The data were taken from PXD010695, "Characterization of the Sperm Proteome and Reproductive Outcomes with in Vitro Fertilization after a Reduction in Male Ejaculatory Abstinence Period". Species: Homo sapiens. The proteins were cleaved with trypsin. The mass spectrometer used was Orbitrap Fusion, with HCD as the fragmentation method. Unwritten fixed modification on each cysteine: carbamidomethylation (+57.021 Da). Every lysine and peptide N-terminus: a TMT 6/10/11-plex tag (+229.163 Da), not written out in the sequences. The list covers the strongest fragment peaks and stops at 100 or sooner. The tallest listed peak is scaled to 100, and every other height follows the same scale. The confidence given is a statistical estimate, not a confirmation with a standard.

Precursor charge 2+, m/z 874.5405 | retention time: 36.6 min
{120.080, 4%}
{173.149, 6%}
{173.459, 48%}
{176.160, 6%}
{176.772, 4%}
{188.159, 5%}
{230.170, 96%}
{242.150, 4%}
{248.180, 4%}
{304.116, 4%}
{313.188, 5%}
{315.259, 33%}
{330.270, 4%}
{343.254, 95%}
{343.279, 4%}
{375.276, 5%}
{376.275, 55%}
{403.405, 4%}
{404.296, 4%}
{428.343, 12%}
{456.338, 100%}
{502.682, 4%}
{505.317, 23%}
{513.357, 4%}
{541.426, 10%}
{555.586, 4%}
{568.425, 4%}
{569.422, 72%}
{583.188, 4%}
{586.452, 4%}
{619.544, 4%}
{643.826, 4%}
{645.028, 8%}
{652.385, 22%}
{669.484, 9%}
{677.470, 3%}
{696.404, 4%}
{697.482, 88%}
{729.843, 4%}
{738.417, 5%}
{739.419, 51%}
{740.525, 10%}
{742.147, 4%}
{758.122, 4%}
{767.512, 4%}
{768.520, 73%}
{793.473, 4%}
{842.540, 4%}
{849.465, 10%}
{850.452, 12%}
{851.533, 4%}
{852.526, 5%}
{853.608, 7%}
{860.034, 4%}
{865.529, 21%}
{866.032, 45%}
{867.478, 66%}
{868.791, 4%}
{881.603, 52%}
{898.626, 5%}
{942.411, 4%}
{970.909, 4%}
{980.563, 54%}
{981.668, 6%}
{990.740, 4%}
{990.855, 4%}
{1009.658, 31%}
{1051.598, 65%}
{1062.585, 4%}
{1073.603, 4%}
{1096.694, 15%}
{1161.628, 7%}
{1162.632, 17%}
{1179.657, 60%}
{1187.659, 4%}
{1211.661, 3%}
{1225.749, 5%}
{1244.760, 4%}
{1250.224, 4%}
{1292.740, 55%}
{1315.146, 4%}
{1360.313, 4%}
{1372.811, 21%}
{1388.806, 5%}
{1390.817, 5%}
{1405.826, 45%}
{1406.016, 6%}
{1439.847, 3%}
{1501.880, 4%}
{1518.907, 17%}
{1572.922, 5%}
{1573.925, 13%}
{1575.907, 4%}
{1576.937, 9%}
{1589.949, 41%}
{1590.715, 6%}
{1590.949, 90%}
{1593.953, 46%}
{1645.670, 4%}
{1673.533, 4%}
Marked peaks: [(376.275, "y1 +K"), (505.317, "y2 +E"), (652.385, "y3 +F"), (739.419, "y4 +S"), (867.478, "y5 +Q"), (980.563, "y6 +I"), (1051.598, "y7 +A"), (1179.657, "y8 +Q"), (1292.740, "y9 +L"), (1405.826, "y10 +L"), (343.254, "b1 +L"), (456.338, "b2 +L"), (569.422, "b3 +L"), (697.482, "b4 +Q"), (768.520, "b5 +A"), (881.603, "b6 +I"), (1009.658, "b7 +Q"), (1096.694, "b8 +S"), (1372.811, "b10 +FE"), (849.465, "y5-H2O"), (850.452, "y5-NH3"), (1162.632, "y8-NH3"), (1388.806, "y10-NH3"), (1225.749, "b9-H2O"), (315.259, "a1"), (428.343, "a2"), (541.426, "a3"), (669.484, "a4"), (740.525, "a5"), (853.608, "a6"), (981.668, "a7"), (865.529, "p-H2O²⁺"), (866.032, "p-NH3²⁺"), (242.150, "internal LQ"), (313.188, "internal LQA"), (120.080, "Imm-F"), (230.170, "tag ion")]
Top candidate: LLLQAIQSFEK
Certainty: almost certain, 99%
Theoretical neutral mass: 1747.0650 Da
Error: +0.9 ppm
Matched intensity: 73%
Cleavages seen: 10 of 10
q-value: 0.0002
Source protein: Inhibitor of nuclear factor kappa-B kinase subunit beta (IKBKB, O14920)
Residues whose order the peaks leave open: none